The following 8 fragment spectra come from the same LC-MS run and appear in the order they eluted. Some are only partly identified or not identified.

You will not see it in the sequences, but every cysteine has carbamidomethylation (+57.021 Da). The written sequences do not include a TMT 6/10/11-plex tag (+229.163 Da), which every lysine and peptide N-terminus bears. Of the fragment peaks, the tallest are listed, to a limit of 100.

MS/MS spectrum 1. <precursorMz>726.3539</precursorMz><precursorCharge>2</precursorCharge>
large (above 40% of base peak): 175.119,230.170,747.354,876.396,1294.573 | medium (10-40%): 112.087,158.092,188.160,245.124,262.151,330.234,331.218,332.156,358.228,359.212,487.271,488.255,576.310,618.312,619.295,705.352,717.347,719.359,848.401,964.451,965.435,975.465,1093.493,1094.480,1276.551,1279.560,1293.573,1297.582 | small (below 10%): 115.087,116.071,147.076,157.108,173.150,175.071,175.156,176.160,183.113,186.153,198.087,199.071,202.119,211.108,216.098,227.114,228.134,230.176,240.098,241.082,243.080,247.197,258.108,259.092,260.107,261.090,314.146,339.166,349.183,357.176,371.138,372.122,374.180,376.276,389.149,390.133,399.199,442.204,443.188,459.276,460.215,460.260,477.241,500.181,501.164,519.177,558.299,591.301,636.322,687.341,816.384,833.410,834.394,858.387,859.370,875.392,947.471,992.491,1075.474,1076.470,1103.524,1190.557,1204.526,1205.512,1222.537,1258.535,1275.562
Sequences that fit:
1. Q(deam)EMQEVQSSR (more likely than not)
2. QEMQ(deam)EVQSSR (less likely)
These differ only in where the modification sits.
Assignments (top candidate): y1 175.119 | y2 262.151 | y3 349.183 | y4 477.241 | y5 576.310 | y6 705.352 | y7 833.410 | y8 964.451 | y9 1093.493 | b1 359.212 | b2 488.255 | b3 619.295 | b4 747.354 | b5 876.396 | b6 975.465 | b7 1103.524 | b8 1190.557 | y1-18 157.108 | y1-17 158.092 | y2-17 245.124 | y3-17 332.156 | y4-17 460.215 | y5-18 558.299 | y6-18 687.341 | y7-17 816.384 | y9-18 1075.474 | y9-17 1076.470 | b5-18 858.387 | b5-17 859.370 | a1 331.218 | a2 460.260 | a3 591.301 | a4 719.359 | a5 848.401 | a6 947.471 | precursor-18^2 717.347 | int. SS-28 147.076 | int. SS 175.071 | int. QS-18 198.087 | int. QS 216.098 | int. VQ 228.134 | int. QE-18 240.098 | int. EM-18 243.080 | int. QE 258.108 | int. MQ 260.107 | int. EM 261.090 | int. QEV-18 339.166 | int. QEV 357.176 | int. EMQ-18 371.138 | int. EMQ 389.149 | immonium R-17 112.087 | tag ion 230.170

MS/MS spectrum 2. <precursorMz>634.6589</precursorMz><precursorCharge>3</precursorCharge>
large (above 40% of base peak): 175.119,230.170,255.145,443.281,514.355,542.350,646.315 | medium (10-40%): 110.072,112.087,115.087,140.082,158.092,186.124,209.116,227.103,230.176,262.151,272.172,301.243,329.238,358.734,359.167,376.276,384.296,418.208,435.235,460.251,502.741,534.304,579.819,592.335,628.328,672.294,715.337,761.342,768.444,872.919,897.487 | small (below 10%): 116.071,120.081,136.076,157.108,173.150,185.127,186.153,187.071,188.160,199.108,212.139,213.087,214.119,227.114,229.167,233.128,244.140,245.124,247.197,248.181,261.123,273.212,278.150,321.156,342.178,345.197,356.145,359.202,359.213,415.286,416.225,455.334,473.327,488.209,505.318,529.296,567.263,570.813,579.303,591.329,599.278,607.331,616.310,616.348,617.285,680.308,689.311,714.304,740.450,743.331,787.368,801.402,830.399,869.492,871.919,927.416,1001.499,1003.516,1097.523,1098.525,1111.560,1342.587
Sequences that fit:
1. VNVPEESRN(deam)GETSPR with an M+1 precursor (highly likely)
Molecular formula: C75[13C]4H130N23[15N]O30 | Order not fixed by the main ion series: P4-E5, S7-R8, G10-E11
Assignments: y1 175.119 | y2 272.172 | y3 359.202 | y4 460.251 | y6 646.315 | y7 761.342 | y9^2 502.741 | y10^2 567.263 | y12^2 680.308 | b1 329.238 | b2 443.281 | b3 542.350 | b5 768.444 | b6 897.487 | b8^2 570.813 | b9^2 628.328 | y1-18 157.108 | y1-17 158.092 | y2-17 255.145 | y3-17 342.178 | y7-18 743.331 | y12-17 1342.587 | a1 301.243 | a2 415.286 | a3 514.355 | a5 740.450 | a6 869.492 | int. NV-28 186.124 | int. GE 187.071 | int. PE-28 199.108 | int. NV 214.119 | int. PE 227.103 | int. SR 244.140 | int. PEE 356.145 | int. SRN(deam) 359.167 | int. ESRN(deam) 488.209 | int. PEESR 599.278 | int. PEESRN(deam) 714.304 | immonium R-17 112.087 | tag ion 230.170

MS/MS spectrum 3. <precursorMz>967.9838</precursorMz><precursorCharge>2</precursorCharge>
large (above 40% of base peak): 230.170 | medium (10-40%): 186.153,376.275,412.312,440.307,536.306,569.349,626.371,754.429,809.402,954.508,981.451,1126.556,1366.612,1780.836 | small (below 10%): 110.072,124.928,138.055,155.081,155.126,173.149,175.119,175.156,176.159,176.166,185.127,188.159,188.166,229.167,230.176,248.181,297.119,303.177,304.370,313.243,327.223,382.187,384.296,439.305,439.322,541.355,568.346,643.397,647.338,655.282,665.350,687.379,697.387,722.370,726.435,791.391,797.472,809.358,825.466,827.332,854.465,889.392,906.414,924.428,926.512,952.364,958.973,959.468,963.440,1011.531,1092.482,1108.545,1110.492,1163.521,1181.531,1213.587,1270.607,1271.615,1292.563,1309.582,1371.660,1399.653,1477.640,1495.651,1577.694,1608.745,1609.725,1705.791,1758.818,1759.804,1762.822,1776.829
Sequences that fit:
1. PLEGQAEGDSGECK (almost certain)
Molecular formula: C74[13C]8H133N19[15N]2O30S | Order not fixed by the main ion series: none
Assignments: y1 376.275 | y2 536.306 | y3 665.350 | y4 722.370 | y5 809.402 | y6 924.428 | y7 981.451 | y8 1110.492 | y9 1181.531 | y10 1309.582 | y11 1366.612 | y12 1495.651 | y13 1608.745 | b1 327.223 | b2 440.307 | b3 569.349 | b4 626.371 | b5 754.429 | b6 825.466 | b7 954.508 | b8 1011.531 | b9 1126.556 | b10 1213.587 | b11 1270.607 | b12 1399.653 | y3-18 647.338 | y5-18 791.391 | y6-18 906.414 | y7-18 963.440 | y8-18 1092.482 | y9-18 1163.521 | y10-17 1292.563 | y12-18 1477.640 | b9-18 1108.545 | a2 412.312 | a3 541.355 | a5 726.435 | a6 797.472 | a7 926.512 | a12 1371.660 | precursor-18^2 958.973 | precursor-17^2 959.468 | tag ion 230.170 | b11 isotope 1271.615

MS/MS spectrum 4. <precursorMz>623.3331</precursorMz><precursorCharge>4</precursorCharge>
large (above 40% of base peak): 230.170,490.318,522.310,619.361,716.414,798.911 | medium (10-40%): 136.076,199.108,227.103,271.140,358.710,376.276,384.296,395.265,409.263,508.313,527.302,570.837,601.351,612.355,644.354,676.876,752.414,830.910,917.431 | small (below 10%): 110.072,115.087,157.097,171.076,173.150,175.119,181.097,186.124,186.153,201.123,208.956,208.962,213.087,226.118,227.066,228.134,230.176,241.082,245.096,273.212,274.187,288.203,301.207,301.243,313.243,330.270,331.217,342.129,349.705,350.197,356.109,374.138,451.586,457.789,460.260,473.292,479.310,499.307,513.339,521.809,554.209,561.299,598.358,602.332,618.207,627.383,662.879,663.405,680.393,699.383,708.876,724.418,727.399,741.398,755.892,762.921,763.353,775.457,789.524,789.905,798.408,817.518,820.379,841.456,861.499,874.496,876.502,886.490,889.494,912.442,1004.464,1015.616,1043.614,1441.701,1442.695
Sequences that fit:
1. ETKPEPM(ox)EEDLPENK with an M+1 precursor (almost certain)
Molecular formula: C99[13C]12H180N21[15N]3O37S | Order not fixed by the main ion series: E1-T2, E9-D10
Assignments: y1 376.276 | y2 490.318 | y3 619.361 | y4 716.414 | y4^2 358.710 | b2 460.260 | b3 817.518 | b3^2 409.263 | b4^2 457.789 | b5 1043.614 | b5^2 522.310 | b6^2 570.837 | b7^2 644.354 | b8^2 708.876 | b10^2 830.910 | y2-17 473.292 | y3-18 601.351 | y3-17 602.332 | y4-17 699.383 | y4-18^2 349.705 | y4-17^2 350.197 | a1 331.217 | a3 789.524 | a5 1015.616 | int. PE-28 199.108 | int. PE 227.103 | int. PM(ox) 245.096 | int. EPM(ox) 374.138 | int. PM(ox)EED 618.207 | tag ion 230.170

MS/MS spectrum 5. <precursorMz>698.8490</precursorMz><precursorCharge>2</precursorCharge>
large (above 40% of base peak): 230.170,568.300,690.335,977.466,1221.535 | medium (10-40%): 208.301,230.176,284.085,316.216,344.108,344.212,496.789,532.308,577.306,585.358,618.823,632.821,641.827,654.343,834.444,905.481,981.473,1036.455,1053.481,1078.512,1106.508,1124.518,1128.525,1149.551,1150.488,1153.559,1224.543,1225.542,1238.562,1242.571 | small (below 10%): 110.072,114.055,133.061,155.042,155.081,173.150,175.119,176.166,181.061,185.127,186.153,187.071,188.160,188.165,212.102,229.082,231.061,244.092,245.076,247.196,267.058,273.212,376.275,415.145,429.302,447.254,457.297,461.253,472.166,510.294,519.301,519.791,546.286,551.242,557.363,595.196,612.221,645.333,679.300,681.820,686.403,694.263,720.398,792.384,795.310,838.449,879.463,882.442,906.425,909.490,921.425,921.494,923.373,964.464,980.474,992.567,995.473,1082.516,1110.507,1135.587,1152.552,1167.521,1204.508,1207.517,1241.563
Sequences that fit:
1. NLQTVNVDEN + a sodium ion in place of a proton (+21.982 Da) (site open) (more likely than not)
Assignments: y1 133.061 | y2 284.085 | y5 612.221 | y9 1053.481 | b1 344.212 | b2 457.297 | b3 585.358 | b4 686.403 | y2-17 267.058 | y5-17 595.196 | y6-17 694.263 | y7-17 795.310 | y8-17 923.373 | y9-17 1036.455 | a1 316.216 | a2 429.302 | a3 557.363 | precursor-17^2 690.335 | tag ion 230.170

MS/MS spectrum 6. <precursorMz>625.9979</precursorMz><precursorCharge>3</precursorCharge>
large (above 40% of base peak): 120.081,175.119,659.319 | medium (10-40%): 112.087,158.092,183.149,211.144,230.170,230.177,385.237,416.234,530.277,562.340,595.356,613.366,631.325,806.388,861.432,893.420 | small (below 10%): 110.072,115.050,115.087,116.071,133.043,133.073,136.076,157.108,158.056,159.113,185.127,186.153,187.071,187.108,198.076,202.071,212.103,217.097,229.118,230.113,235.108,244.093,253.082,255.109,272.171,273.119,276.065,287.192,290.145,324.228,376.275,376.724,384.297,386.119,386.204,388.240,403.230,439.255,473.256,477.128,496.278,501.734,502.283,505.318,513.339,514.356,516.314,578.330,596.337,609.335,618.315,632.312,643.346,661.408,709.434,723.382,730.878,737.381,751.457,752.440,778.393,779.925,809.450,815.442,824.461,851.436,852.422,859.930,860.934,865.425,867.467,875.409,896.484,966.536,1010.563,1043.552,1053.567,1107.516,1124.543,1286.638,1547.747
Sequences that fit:
1. GEGGEFSVDRPIIDR (almost certain)
Molecular formula: C78[13C]4H131N22[15N]O27 | Order not fixed by the main ion series: V8-D9
Assignments: y1 175.119 | y2 290.145 | y3 403.230 | y4 516.314 | y5 613.366 | y6^2 385.237 | y10^2 609.335 | y13^2 730.878 | b1 287.192 | b2 416.234 | b3 473.256 | b4 530.277 | b5 659.319 | b6 806.388 | b7 893.420 | b9 1107.516 | b10^2 632.312 | b12^2 737.381 | b14^2 851.436 | y1-18 157.108 | y1-17 158.092 | y2-17 273.119 | y3-17 386.204 | y5-18 595.356 | y5-17 596.337 | y6-18 751.457 | y6-17 752.440 | y6-17^2 376.724 | y7-17 867.467 | y8-17 966.536 | y9-17 1053.567 | b7-18 875.409 | a2 388.240 | a4 502.283 | a5 631.325 | a6 778.393 | a7 865.425 | int. GG 115.050 | int. SV-28 159.113 | int. PI-28 183.149 | int. EG 187.071 | int. SV 187.108 | int. PI 211.144 | int. FS-18 217.097 | int. ID 229.118 | int. FS 235.108 | int. EGG 244.093 | int. PII 324.228 | int. PIID 439.255 | immonium R-17 112.087 | immonium F 120.081 | tag ion 230.170

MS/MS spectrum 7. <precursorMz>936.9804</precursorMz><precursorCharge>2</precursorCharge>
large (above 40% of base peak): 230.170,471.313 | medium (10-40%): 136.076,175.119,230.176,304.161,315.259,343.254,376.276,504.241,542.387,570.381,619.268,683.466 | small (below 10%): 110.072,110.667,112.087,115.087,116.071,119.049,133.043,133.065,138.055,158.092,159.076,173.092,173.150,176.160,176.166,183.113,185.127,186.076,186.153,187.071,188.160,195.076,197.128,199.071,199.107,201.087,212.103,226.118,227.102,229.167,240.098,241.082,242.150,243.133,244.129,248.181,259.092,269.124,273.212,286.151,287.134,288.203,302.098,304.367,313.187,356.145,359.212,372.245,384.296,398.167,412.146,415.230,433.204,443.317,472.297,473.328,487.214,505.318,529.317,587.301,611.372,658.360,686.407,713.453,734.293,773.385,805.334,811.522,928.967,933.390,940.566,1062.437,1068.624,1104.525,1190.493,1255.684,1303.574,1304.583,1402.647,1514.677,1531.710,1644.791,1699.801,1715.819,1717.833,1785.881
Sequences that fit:
1. IQVLQQ(deam)QADDAEER (almost certain)
Molecular formula: C75[13C]4H130N21[15N]O30 | Order not fixed by the main ion series: none
Assignments: y1 175.119 | y2 304.161 | y3 433.204 | y4 504.241 | y5 619.268 | y6 734.293 | y7 805.334 | y8 933.390 | y9 1062.437 | y10 1190.493 | y11 1303.574 | y12 1402.647 | b1 343.254 | b2 471.313 | b3 570.381 | b4 683.466 | b5 811.522 | b6 940.566 | b7 1068.624 | y1-17 158.092 | y2-18 286.151 | y2-17 287.134 | y4-17 487.214 | a1 315.259 | a2 443.317 | a3 542.387 | int. AD-28 159.076 | int. AE-28 173.092 | int. AD 187.071 | int. AE 201.087 | int. EE-18 241.082 | int. LQ 242.150 | int. EE 259.092 | int. ADD 302.098 | immonium R-17 112.087 | tag ion 230.170 | y11 isotope 1304.583

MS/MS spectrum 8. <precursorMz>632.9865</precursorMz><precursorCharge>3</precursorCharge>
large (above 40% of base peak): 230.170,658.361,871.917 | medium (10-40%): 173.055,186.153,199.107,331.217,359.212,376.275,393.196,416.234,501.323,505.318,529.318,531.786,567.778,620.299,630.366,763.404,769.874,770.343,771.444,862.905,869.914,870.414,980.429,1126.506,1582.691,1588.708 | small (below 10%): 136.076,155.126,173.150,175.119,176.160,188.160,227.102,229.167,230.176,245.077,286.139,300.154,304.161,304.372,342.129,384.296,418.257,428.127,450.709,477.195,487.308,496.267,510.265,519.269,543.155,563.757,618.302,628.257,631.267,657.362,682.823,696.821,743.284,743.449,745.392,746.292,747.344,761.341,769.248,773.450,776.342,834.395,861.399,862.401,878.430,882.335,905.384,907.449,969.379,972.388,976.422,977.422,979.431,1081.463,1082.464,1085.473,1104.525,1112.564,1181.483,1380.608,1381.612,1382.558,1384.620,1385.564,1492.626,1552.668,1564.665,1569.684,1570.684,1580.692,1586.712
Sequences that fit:
1. EGLELPEDEEEK + a sodium ion in place of a proton (+21.982 Da) (site open) (highly likely)
Assignments: y1 376.275 | y2 505.318 | y4 763.404 | y5^2 450.709 | y7 1126.506 | y7^2 563.757 | y8^2 620.299 | y11^2 769.874 | b1 359.212 | b2 416.234 | b3 529.318 | b4 658.361 | b5 771.444 | y2-18 487.308 | y4-18 745.392 | a1 331.217 | a3 501.323 | a4 630.366 | a5 743.449 | int. GLE 300.154 | int. LPED(na) 477.195 | tag ion 230.170

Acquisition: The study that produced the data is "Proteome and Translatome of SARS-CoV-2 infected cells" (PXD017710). The biological source of the sample is Homo sapiens. Sample conditions: run type: fraction series; material: cells; fraction: 1. Cleavage enzyme: trypsin. Tandem mass spectra were obtained on Q Exactive HF by means of HCD fragmentation.